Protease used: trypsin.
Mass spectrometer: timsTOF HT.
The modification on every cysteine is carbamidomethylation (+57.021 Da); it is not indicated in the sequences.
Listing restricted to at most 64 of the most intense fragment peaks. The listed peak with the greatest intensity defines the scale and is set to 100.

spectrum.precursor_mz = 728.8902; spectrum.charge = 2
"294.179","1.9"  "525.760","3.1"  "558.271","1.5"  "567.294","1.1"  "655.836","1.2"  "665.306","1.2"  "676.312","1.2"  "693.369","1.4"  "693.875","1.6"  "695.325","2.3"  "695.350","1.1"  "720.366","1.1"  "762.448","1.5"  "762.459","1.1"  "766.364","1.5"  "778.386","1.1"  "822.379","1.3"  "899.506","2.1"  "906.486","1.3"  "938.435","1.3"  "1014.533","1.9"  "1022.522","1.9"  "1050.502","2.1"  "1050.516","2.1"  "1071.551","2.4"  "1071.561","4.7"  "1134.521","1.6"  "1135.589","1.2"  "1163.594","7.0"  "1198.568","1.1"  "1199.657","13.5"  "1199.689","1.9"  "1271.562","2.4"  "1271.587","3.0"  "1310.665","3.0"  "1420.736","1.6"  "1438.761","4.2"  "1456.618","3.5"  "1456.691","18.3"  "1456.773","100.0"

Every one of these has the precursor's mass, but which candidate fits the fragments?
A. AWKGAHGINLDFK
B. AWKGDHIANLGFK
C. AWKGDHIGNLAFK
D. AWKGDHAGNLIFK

Final answer: D, AWKGDHAGNLIFK.

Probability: 0.99
Matched peaks:
  294.179 y2
  762.448 y7
  899.506 y8
  1014.533 y9
  1071.561 y10
  1199.657 y11
  693.369 y12^2
  558.271 b5
  695.325 b6
  766.364 b7
  1050.516 b10
  525.760 b10^2
  1163.594 b11
  1310.665 b12
  655.836 b12^2
  1022.522 a10
  720.366 parent-NH3^2
  1456.773 parent
  693.875 y12^2 M+1